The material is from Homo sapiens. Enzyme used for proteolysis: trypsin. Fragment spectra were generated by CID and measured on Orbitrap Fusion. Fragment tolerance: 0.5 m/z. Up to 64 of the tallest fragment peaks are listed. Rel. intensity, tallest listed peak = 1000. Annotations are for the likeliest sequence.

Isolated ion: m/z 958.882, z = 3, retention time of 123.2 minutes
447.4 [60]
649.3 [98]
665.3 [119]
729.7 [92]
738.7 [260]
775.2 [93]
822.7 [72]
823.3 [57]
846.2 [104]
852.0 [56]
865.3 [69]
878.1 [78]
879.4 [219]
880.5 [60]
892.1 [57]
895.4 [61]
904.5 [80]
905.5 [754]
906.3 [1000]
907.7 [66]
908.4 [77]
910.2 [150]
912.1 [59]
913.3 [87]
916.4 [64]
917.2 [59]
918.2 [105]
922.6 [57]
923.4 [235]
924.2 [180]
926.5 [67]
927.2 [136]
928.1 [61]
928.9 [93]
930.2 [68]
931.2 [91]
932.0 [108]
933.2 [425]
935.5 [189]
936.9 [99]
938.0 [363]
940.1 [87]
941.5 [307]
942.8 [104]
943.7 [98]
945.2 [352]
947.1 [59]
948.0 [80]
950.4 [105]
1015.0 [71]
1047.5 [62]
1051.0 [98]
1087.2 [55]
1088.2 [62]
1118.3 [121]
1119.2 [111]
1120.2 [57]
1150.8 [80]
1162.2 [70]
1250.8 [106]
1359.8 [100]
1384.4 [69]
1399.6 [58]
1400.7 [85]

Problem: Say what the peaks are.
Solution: 775.2 [y5]; 846.2 [y6]; 879.4 [b12²⁺]; 926.5 [b4-NH3]; 1015.0 [b15²⁺]; 1051.0 [b16²⁺]; 1118.3 [y9]; 1150.8 [b18²⁺]; 1399.6 [y12]

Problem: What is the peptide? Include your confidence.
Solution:
#1 (tmt)-NLK(tmt)EQGVTFPAIGSQAAEQAK(tmt) - very high, 99%

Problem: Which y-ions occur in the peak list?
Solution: y5, y6, y9 and y12.

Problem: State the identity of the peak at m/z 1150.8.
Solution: The peak at m/z 1150.8 belongs to b18²⁺, i.e. the first 18 residues (NLKEQGVTFPAIGSQAAE), charge 2+.

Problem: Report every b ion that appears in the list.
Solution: b12, b15, b16 and b18.